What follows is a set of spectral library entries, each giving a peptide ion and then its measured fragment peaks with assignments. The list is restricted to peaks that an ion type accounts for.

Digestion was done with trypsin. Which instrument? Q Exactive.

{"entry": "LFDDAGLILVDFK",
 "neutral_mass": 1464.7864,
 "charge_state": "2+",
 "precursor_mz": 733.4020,
 "peaks": [[120.08,1000,"F immonium"],[129.10,310,"y1-H2O"],[147.11,90,"y1"],[233.16,900,"a2"],[261.16,200,"b2"],[263.10,60,"int FD"],[294.18,230,"y2"],[302.10,70,"int DDA"],[357.17,60,"int DAGL"],[376.19,70,"b3"],[378.13,60,"int FDD"],[409.21,210,"y3"],[491.22,70,"b4"],[508.28,110,"y4"],[621.36,210,"y5"],[904.56,330,"y8"],[975.58,100,"y9"],[1090.60,180,"y10"],[1205.65,450,"y11"],[1352.72,80,"y12"]]}
Chance of being right: 99%